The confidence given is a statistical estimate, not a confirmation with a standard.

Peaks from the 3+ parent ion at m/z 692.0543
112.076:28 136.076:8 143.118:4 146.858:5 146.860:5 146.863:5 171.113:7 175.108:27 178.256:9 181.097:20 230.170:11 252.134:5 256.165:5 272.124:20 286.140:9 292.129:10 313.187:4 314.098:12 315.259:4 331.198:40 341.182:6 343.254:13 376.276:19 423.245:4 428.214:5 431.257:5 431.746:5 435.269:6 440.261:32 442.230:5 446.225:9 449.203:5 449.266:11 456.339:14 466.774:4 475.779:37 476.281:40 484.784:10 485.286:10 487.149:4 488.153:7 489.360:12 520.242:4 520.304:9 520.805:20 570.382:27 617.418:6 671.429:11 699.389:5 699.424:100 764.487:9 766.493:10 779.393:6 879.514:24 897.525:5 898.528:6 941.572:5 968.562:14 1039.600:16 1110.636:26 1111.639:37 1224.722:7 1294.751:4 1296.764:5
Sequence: no peptide assigned

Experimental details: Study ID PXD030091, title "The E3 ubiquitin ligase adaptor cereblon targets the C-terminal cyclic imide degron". The study covers Homo sapiens and Bos taurus. Sample details: strain: HEK293T; material: cells. Proteins were proteolysed with trypsin. Fragment spectra were generated by HCD and measured on Orbitrap Fusion Lumos.